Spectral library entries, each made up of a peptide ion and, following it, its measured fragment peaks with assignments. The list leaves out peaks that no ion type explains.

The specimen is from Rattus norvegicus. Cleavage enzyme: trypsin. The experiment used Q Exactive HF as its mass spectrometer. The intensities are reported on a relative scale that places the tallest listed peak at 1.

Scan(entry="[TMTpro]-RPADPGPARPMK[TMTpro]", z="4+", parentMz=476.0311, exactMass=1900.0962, mz=np.array([112.087,231.161,284.124,305.214,451.320,479.272,541.341,582.362,679.414,727.407,744.432,898.506,1003.607,1060.625,1066.594,1157.678,1205.673,1222.696,1440.796,1901.102]), intensity=np.array([0.023,0.046,0.042,0.064,0.097,0.047,0.052,0.027,0.111,0.052,1.000,0.109,0.029,0.053,0.024,0.915,0.058,0.035,0.046,0.430]), label=["immonium R-NH3","b1(2+)","int. PAD","whole tag","y1","int. PGPAR","b2-NH3","y2","y3","b4-NH3","b4","b6","y6","y7","b8","y8","b9-NH3","b9","y11","prec"])
Confidence in the match: 0.99

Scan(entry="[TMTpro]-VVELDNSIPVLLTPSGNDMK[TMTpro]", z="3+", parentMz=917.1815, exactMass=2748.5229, mz=np.array([169.134,197.128,215.139,227.175,229.118,230.077,305.215,310.213,328.223,376.288,404.283,423.297,451.320,471.183,503.352,524.345,582.361,632.394,697.388,745.479,811.430,860.505,868.453,955.483,974.548,1033.586,1043.570,1052.537,1061.580,1135.570,1146.670,1153.585,1156.653,1174.665,1248.657,1266.669,1271.718,1361.739,1370.787,1379.755,1483.871,1557.861,1575.875]), intensity=np.array([0.170,0.255,0.019,0.018,0.018,0.018,0.029,0.256,0.035,0.018,0.100,0.060,0.157,0.024,0.113,0.054,0.157,0.238,0.066,0.187,0.040,0.270,0.094,0.100,0.146,0.063,0.688,1.000,0.644,0.035,0.076,0.250,0.370,0.426,0.031,0.079,0.017,0.017,0.034,0.029,0.015,0.047,0.082]), label=["int. PV-CO","int. PV","int. LT","int. LL","int. VE","int. DN","whole tag","int. IPV","int. LLT","a1","b1","int. IPVL","y1","int. PSGND","b2","int. PVLLT","y2","b3","y3","b4","y4","b5","y5","y6","b6","a7","b7-H2O","y7","b7","y8-H2O","a8","y8","b8-H2O","b8","y9-H2O","y9","b9","y10-H2O","b10","y10","b11","y12-H2O","y12"])
Confidence in the match: 0.99